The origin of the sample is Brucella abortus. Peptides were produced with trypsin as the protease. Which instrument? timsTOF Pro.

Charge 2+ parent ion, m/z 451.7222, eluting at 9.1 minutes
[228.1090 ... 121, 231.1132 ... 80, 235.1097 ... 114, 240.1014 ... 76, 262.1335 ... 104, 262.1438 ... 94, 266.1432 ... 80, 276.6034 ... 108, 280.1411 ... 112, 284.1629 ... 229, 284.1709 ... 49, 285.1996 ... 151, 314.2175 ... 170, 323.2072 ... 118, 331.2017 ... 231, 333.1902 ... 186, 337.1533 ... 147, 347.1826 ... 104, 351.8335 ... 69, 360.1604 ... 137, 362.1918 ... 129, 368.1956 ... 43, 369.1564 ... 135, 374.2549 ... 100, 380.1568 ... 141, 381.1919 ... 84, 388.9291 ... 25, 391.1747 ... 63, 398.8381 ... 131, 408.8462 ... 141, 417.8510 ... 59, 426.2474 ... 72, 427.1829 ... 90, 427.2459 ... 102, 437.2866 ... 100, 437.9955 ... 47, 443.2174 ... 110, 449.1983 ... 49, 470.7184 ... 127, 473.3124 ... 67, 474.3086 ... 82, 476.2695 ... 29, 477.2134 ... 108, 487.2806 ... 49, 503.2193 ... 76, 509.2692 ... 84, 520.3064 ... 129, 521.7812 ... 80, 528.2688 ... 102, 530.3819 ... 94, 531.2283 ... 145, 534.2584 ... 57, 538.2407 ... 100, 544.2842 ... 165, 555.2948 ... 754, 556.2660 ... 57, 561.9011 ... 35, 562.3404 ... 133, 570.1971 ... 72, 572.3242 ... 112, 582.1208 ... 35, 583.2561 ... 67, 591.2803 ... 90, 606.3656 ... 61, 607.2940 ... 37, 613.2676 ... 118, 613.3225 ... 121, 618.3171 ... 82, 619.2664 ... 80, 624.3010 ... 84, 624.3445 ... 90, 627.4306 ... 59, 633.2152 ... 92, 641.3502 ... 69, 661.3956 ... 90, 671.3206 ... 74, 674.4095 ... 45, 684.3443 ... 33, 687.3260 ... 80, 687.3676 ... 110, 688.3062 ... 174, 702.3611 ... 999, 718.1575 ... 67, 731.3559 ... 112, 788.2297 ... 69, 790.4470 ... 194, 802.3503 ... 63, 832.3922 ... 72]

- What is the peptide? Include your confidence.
  AEFEAAHK
Confidence: 0.95

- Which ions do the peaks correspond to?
  280.1411 → AAH internal
284.1709 → y2
426.2474 → y4
443.2174 → prec-NH3^2
555.2948 → y5
591.2803 → a6
619.2664 → b6
684.3443 → y6-H2O
702.3611 → y6

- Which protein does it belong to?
  Hydantoinase/oxoprolinase family protein (BruAb2_0548, Q578G9), residues 569 to 576.

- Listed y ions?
  y2, y4, y5 and y6.

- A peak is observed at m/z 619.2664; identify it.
  Ion: b6. m/z: 619.2664. Corresponds to the first 6 residues (AEFEAA), charge 1+.